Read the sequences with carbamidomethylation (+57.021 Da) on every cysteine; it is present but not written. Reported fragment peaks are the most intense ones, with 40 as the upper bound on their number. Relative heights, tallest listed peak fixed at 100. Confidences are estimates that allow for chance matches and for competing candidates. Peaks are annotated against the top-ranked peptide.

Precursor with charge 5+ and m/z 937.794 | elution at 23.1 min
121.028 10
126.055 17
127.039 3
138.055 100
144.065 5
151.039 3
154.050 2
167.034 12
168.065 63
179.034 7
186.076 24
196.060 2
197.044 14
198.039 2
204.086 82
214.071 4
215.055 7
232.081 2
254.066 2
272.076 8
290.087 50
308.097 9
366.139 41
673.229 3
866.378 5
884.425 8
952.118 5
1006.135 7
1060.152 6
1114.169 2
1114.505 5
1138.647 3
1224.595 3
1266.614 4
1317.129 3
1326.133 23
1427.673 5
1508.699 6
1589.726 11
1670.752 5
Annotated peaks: none
Candidate: no peptide assigned
Observed mass: 4683.934 Da

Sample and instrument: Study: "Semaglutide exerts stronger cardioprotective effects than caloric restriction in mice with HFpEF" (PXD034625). The sample was obtained from Mus musculus. Proteolytic enzyme: trypsin. Note that fragmentation was by HCD.